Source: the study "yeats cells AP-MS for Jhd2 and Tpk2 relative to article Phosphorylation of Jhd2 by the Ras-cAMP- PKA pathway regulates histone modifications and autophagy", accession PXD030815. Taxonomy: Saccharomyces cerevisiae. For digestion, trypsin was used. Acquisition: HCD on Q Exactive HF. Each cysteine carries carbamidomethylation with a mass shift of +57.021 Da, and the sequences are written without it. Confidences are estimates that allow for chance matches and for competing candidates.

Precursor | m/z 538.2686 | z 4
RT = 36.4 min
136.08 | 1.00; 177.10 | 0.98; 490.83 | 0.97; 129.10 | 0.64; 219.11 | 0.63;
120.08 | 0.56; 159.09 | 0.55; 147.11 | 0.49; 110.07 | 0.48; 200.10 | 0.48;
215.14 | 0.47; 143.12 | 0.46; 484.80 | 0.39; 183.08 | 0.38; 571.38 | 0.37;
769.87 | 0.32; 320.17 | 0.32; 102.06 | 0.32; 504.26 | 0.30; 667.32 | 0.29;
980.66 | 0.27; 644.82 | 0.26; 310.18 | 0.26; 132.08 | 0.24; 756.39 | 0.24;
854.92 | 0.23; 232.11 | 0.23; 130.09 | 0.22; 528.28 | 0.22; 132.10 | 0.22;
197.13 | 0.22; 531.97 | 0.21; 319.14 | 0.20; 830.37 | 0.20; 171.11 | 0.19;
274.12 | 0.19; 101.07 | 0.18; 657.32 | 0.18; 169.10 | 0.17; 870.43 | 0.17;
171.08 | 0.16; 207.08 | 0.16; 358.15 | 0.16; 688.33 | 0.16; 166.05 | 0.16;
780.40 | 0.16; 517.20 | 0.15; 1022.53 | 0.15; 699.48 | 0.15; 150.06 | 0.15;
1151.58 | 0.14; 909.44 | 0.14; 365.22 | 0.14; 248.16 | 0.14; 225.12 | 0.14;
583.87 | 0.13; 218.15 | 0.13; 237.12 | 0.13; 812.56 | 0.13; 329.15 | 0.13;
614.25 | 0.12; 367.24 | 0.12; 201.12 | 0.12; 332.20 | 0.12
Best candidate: AQELGIYSHELELYGHYK 99%
Mods: none | Formula: C99H144N24O30 | Monoisotopic mass: 2149.0480 Da | Precursor mass error: -1.3 ppm | Bond coverage: 14 of 17 | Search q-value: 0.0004 | Source protein: C-1-tetrahydrofolate synthase, cytoplasmic (ADE3, P07245) | Taxon: Saccharomyces cerevisiae | Precursor neutral mass: 2149.045 Da
Marked peaks: 147.11 y1, 310.18 y2, 504.26 y4, 667.32 y5, 780.40 y6, 909.44 y7, 1022.53 y8, 1151.58 y9, 644.82 y10²⁺, 688.33 y11²⁺, 769.87 y12²⁺, 854.92 y14²⁺, 200.10 b2, 329.15 b3, 129.10 y1-H2O, 130.09 y1-NH3, 183.08 b2-NH3, 358.15 internal-YGH, 517.20 internal-YSHE, 101.07 Q immonium, 102.06 E immonium, 110.07 H immonium, 136.08 Y immonium